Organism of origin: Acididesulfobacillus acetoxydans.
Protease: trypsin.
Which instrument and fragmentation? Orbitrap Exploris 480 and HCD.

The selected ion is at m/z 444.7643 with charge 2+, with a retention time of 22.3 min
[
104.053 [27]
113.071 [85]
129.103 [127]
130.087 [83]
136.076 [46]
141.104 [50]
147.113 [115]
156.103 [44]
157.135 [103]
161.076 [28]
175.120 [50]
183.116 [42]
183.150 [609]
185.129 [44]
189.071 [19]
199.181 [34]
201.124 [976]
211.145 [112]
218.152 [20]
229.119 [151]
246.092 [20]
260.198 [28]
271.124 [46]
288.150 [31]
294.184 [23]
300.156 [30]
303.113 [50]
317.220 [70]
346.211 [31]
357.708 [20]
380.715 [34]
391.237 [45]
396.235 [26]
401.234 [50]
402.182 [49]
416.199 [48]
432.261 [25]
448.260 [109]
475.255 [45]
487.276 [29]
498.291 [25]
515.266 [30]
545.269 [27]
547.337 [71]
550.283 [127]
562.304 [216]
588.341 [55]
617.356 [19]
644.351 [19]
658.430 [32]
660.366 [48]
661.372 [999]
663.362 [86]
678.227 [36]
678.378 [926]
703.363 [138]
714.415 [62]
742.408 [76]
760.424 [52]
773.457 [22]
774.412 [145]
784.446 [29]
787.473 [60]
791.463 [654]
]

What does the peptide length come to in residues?
Residues: 7.

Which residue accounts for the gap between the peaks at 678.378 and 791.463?
The separation is 113.085, consistent with leucine or isoleucine (L/I) at residue mass 113.084.

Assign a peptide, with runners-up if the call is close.
PIMRPFK
Assignment confidence: 0.99
Competing matches: none in contention

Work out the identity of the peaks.
104.053 Imm-M | 129.103 y1-H2O | 130.087 y1-NH3 | 147.113 y1 | 183.150 a2 | 211.145 b2 | 294.184 y2 | 391.237 y3 | 396.235 y6++ | 401.234 int(IMR) | 498.291 b4 | 547.337 y4 | 678.378 y5 | 714.415 a6 | 742.408 b6 | 791.463 y6

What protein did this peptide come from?
3-deoxy-8-phosphooctulonate synthase/3-deoxy-7-phosphoheptulonate synthase (DEACI_3137, A0A8S0X1Z1), residues 64 to 70.